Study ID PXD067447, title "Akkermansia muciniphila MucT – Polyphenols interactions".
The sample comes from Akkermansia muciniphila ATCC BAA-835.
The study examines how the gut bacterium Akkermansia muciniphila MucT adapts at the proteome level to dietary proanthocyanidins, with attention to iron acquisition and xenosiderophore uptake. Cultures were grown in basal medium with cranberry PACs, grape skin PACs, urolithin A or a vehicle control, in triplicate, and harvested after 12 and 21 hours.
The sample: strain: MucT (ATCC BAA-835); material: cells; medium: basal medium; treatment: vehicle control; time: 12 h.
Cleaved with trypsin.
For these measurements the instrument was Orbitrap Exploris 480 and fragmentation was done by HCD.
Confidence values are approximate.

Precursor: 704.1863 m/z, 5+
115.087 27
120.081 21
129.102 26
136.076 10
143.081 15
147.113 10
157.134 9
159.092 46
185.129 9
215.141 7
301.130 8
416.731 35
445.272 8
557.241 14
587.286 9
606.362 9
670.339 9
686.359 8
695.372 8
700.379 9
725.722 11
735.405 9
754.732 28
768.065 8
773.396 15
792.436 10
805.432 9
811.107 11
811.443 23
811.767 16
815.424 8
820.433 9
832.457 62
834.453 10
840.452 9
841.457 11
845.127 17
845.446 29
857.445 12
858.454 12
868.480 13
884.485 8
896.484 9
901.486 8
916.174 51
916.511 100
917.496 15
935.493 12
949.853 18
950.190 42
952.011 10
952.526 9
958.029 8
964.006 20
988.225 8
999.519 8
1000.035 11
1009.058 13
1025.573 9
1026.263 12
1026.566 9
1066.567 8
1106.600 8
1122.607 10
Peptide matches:
#1 AAWNNITPQFDKLRERYLNQILPEAFAAVK (prob. 90%)
Mods: none
Formula: C162H250N44O44
Calculated mass: 3515.8678 Da
Cleavages seen: 10 of 29
Protein's organism: Akkermansia muciniphila
Neutral mass: 3515.895 Da
Order not fixed by the main ion series: W3-N4, P8-Q20, A25-V29
Labelled peaks:
115.087 27 a2
120.081 21 immonium F
129.102 26 y1-H2O
136.076 10 immonium Y
143.081 15 b2
147.113 10 y1
157.134 9 unassigned
159.092 46 immonium W
185.129 9 unassigned
215.141 7 unassigned
301.130 8 unassigned
416.731 35 y8(2+)
445.272 8 unassigned
557.241 14 b5
587.286 9 internal PEAFAA
606.362 9 y6
670.339 9 b6
686.359 8 unassigned
695.372 8 unassigned
700.379 9 unassigned
725.722 11 unassigned
735.405 9 y7
754.732 28 unassigned
768.065 8 unassigned
773.396 15 unassigned
792.436 10 unassigned
805.432 9 unassigned
811.107 11 unassigned
811.443 23 unassigned
811.767 16 unassigned
815.424 8 y8-NH3
820.433 9 b20(3+)
832.457 62 y8
834.453 10 unassigned
840.452 9 unassigned
841.457 11 unassigned
845.127 17 unassigned
845.446 29 unassigned
857.445 12 unassigned
858.454 12 unassigned
868.480 13 unassigned
884.485 8 unassigned
896.484 9 unassigned
901.486 8 unassigned
916.174 51 y23(3+)
916.511 100 y23(3+) iso1
917.496 15 unassigned
935.493 12 unassigned
949.853 18 y24(3+)
950.190 42 y24(3+) iso1
952.011 10 unassigned
952.526 9 unassigned
958.029 8 unassigned
964.006 20 unassigned
988.225 8 unassigned
999.519 8 unassigned
1000.035 11 unassigned
1009.058 13 unassigned
1025.573 9 y26(3+)
1026.263 12 unassigned
1026.566 9 unassigned
1066.567 8 unassigned
1106.600 8 unassigned
1122.607 10 unassigned